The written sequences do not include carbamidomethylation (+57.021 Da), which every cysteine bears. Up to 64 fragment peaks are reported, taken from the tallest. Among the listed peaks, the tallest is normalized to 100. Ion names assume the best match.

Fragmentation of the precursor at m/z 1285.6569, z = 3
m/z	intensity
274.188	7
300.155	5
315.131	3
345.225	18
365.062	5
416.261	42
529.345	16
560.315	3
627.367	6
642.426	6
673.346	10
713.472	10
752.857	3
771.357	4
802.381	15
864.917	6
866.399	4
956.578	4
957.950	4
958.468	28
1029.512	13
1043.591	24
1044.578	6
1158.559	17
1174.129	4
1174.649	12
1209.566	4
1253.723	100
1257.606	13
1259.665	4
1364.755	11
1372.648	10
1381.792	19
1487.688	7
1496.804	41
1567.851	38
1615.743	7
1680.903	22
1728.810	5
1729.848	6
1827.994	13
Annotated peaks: y2 (274.188) | y3 (345.225) | y4 (416.261) | y5 (529.345) | y6 (642.426) | y7 (713.472) | y10 (1043.591) | y12 (1253.723) | y12(2+) (627.367) | y13 (1381.792) | y14 (1496.804) | y15 (1567.851) | y16 (1680.903) | y17 (1827.994) | b5 (673.346) | b6 (802.381) | b8 (958.468) | b9 (1029.512) | b10 (1158.559) | b11 (1257.606) | b12 (1372.648) | b13 (1487.688) | b14 (1615.743) | b15 (1728.810) | b15(2+) (864.917) | b17(2+) (957.950) | y13-NH3 (1364.755) | internal IEG (300.155) | internal ADQ (315.131)
First choice: RQQM[Oxidation]IEGVAEVDDQLGELFLADQPISNEALIAAVR (prob. 0.99)
Modifications: oxidation on M4 | Organism: Myxococcus xanthus

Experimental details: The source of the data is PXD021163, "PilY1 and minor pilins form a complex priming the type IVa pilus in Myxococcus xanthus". The sample was taken from Myxococcus xanthus DK 1622. Recorded for this sample: strain: DK1622 derivative. Cleavage enzyme: trypsin. Note that the instrument was Q Exactive.